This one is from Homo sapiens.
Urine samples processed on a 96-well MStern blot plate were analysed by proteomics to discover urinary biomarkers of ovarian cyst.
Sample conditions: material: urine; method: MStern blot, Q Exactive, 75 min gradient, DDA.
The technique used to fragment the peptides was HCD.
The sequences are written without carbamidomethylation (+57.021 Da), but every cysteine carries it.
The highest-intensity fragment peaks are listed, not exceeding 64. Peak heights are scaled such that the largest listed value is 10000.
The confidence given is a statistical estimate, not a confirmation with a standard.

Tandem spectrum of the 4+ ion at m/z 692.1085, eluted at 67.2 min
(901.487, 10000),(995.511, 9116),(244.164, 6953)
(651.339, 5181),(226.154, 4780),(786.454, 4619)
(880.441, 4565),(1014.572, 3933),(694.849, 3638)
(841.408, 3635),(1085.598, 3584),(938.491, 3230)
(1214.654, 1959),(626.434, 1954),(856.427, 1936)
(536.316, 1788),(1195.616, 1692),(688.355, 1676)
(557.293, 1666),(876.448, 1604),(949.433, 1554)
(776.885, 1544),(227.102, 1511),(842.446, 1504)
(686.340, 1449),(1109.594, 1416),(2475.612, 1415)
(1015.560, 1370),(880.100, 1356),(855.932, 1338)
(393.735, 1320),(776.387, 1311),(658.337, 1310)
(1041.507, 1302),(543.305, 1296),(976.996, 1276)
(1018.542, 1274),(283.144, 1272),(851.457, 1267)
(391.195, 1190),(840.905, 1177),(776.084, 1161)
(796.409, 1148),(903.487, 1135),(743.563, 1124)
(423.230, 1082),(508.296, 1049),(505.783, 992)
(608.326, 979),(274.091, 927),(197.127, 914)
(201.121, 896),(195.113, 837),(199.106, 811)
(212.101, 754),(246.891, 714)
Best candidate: KPETTKEQLGEFYEALDCLRIPK
Confidence in the match: high
Formula: C123H197N31O39S
Bond coverage: 12 of 22
Protein match: Alpha-1-acid glycoprotein 1 (ORM1, P02763)
Position in protein: 148-170
Measured neutral mass: 2764.405 Da
Matched peaks:
199.106 internal PE-CO
226.154 b2
227.102 internal PE
244.164 y2
393.735 y6++
543.305 y9++
557.293 b5
626.434 y5
651.339 y16+++
686.340 b12-NH3++
694.849 b12++
776.387 b13++
776.885 b13++ isotope
786.454 y6
796.409 b7-H2O
840.905 b14++
841.408 b21+++
855.932 y14++
856.427 y14++ isotope
901.487 y7
1014.572 y8
1085.598 y9
1214.654 y10